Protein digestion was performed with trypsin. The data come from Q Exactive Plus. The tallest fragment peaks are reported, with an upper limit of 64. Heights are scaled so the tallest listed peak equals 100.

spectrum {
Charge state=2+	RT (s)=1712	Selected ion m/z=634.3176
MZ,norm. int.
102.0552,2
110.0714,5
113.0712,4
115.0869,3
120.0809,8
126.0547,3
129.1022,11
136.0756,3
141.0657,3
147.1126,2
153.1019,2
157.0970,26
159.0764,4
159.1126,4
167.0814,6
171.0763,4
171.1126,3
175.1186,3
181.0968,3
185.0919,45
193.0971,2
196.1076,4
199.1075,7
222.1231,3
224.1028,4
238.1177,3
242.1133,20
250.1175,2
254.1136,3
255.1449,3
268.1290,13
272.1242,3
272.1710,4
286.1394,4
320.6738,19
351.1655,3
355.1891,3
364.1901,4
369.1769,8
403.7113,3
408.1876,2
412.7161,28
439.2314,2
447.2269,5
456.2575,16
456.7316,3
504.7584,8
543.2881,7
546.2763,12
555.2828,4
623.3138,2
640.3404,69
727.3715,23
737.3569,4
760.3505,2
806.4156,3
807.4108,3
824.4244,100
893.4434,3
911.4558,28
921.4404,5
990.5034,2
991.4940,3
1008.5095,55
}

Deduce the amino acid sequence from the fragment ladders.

The precursor's neutral mass is 1266.621 Da, given m/z 634.3176 and charge 2+.

The y series is read from the C-terminus and starts from water plus a proton (19.018):
y1 175.1186: +156.1008 = R
y2 272.1710: +97.0524 = P
y4 456.2575: +184.0865 = a gap consistent with P + S
y5 543.2881: +87.0306 = S
y6 640.3404: +97.0523 = P
y7 727.3715: +87.0311 = S
y8 824.4244: +97.0529 = P
y9 911.4558: +87.0314 = S
y10 1008.5095: +97.0537 = P
Last y ion to MH+: 259.12 = a gap consistent with C(+57.02) + V, or K + M, or M + Q

So far the sequence reads [259.12 Da]PSPSPS[184.0865 Da]PR, with masses in place of the unread parts.

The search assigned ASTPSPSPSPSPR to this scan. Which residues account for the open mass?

The gap of 259.12 is AST, calculated 259.117.
The gap of 184.0865 is PS, calculated 184.085.
Peptide mass: 1266.620 Da (calculated).

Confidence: very strong
Ion assignments:
824.4244 → y8
640.3404 → y6
1008.5095 → y10
185.0919 → int(PS)
412.7161 → y8^2
911.4558 → y9
157.0970 → int(PS-CO)
727.3715 → y7
242.1133 → b3-H2O
320.6738 → y6^2
456.2575 → y4
268.1290 → int(STP-H2O)
546.2763 → y11-H2O^2
504.7584 → y10^2
369.1769 → int(PSPS)
199.1075 → int(TP)
543.2881 → y5
167.0814 → int(PS-H2O)
447.2269 → y9-H2O^2
272.1710 → y2
555.2828 → y11^2
364.1901 → y7^2
159.0764 → b2
286.1394 → int(STP)
254.1136 → int(SPS-H2O)
171.1126 → int(TP-CO)
272.1242 → int(SPS)
175.1186 → y1
255.1449 → y2-NH3
806.4156 → y8-H2O
403.7113 → y8-H2O^2
893.4434 → y9-H2O
141.0657 → b2-H2O
181.0968 → int(TP-H2O)
990.5034 → y10-H2O
439.2314 → y4-NH3
623.3138 → y6-NH3